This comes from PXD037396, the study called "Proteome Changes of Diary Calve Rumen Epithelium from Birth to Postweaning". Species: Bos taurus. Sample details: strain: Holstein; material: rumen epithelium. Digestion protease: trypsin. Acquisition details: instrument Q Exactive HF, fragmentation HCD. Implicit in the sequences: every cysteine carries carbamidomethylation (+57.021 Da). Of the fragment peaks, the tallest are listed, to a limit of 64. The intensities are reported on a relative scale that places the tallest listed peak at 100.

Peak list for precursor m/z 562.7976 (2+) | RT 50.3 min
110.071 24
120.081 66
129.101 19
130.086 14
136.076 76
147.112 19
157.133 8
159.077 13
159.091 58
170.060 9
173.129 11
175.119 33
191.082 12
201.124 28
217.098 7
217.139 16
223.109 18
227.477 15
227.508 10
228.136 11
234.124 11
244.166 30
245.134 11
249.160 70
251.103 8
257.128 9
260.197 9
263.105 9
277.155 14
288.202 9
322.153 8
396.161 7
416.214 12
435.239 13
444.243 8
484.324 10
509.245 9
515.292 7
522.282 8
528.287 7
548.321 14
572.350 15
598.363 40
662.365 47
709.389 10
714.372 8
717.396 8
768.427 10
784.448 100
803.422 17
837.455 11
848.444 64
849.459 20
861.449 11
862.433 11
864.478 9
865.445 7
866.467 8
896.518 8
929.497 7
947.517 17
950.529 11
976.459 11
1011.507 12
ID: LYWNLM[Oxidation]LR
Confidence in the match: 0.99
Error: -3.7 ppm | Explained intensity: 47% | Bonds covered: 7 of 7 | Precursor neutral mass: 1123.581 Da | Peptide ends: one end was not made by the enzyme
Labelled peaks:
136.08 imm(Y)
159.09 imm(W)
175.12 y1
249.16 a2
277.16 b2
288.20 y2
416.21 y6-NH3++
435.24 y3
484.32 y4-CH4SO
548.32 y4
598.36 y5-CH4SO
662.37 y5
784.45 y6-CH4SO
848.44 y6
1011.51 y7